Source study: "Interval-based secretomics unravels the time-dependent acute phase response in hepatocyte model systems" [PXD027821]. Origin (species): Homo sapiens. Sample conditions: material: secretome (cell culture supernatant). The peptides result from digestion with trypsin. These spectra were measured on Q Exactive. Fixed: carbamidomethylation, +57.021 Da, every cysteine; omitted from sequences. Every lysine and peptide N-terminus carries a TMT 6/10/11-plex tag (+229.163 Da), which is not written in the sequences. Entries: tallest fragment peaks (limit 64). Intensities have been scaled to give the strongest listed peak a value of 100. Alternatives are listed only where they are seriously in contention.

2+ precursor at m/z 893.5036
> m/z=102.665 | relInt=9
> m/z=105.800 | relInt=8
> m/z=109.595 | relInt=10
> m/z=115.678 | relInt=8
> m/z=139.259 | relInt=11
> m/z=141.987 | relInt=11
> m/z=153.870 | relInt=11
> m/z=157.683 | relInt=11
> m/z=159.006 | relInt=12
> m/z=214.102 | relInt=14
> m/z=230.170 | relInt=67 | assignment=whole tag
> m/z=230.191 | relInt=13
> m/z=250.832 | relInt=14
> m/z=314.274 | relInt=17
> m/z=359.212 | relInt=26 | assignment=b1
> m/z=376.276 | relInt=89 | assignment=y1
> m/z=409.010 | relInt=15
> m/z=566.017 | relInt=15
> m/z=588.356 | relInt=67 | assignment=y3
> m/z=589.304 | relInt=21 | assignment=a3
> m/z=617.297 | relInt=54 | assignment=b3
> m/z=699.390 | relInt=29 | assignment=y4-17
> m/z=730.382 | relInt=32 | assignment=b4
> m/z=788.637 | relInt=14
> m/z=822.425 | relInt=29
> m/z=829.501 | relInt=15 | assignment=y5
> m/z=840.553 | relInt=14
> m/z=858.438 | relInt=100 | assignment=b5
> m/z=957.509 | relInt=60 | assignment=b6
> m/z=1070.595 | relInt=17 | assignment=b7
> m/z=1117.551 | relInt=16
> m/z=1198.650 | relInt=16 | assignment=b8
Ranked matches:
#1 EEELQVIQPDK (99%)
Chemical formula: C73[13C]8H134N16[15N]2O26; Matched intensity: 70%; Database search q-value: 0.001; Precursor neutral mass: 1784.993 Da; Cleavage: one end was not made by the enzyme; Residues whose order the peaks leave open: P9-D10